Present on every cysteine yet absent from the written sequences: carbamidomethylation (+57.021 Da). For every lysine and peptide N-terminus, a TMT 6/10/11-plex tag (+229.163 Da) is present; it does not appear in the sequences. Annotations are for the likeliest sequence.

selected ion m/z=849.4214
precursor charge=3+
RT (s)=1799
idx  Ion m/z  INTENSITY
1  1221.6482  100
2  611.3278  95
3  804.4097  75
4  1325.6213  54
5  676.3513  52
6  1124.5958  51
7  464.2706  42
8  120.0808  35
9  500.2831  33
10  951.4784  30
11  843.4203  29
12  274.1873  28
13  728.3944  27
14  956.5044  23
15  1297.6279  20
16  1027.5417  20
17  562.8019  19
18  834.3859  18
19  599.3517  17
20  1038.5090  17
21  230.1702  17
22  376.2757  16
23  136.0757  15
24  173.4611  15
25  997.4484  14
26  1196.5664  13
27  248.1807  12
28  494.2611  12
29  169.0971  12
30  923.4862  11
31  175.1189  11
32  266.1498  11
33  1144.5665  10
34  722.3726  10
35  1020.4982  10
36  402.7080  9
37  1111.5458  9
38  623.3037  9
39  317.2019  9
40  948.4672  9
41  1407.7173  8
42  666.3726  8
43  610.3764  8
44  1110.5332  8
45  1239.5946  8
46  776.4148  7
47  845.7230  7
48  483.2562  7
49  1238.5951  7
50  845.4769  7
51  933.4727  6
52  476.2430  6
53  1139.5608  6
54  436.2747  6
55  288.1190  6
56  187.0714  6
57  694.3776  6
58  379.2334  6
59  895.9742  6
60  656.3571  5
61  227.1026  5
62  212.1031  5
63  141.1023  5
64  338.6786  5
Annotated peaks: 1221.6482 [y11]; 611.3278 [y11 2+]; 804.4097 [b5]; 1325.6213 [b10]; 676.3513 [b4]; 1124.5958 [y10]; 464.2706 [b2]; 120.0808 [F immonium]; 500.2831 [y4]; 951.4784 [b6]; 843.4203 [y7]; 274.1873 [y2]; 728.3944 [y6]; 956.5044 [y8]; 1297.6279 [a10]; 1027.5417 [y9]; 562.8019 [y10 2+]; 599.3517 [y5]; 1038.5090 [b7]; 230.1702 [intact tag]; 494.2611 [int PPALD]; 169.0971 [int PA]; 923.4862 [a6]; 175.1189 [y1]; 266.1498 [int PPA]; 1020.4982 [b7-H2O]; 623.3037 [int PPALDE]; 317.2019 [b1]; 1407.7173 [y13]; 776.4148 [a5]; 483.2562 [y4-NH3]; 933.4727 [b6-H2O]; 1139.5608 [b8]; 436.2747 [a2]; 288.1190 [int TGE]; 187.0714 [int GE]; 379.2334 [int PPAL]; 227.1026 [int EP]; 141.1023 [int PA-CO]
Ranking:
1) SFPDQFSTGEPPALDEVPEVR (0.90)
Error: -4.5 ppm
Explained intensity: 80%
Cleavages seen: 17 of 20
Protein: Carboxypeptidase D (CPD, O75976)
Protein's organism: Homo sapiens
Stretches of unproven order: P3-D4, G9-E10, P18-E19
Looks chimeric with: ICDTDYIQYPNYCSFK, 3+, precursor 849.08. Ions: 376.2757 [y1]; 610.3764 [y3]; 834.3859 [b5]; 997.4484 [b6]; 1110.5332 [b7]; 1144.5665 [y7]; 1238.5951 [b8]

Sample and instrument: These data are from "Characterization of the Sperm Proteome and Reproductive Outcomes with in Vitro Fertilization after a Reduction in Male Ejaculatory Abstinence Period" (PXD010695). Sample organism: Homo sapiens. The sample: material: sperm from semen; clinical group: normal. Cleaved with trypsin. Instrument used: Orbitrap Fusion. Fragmentation used: HCD.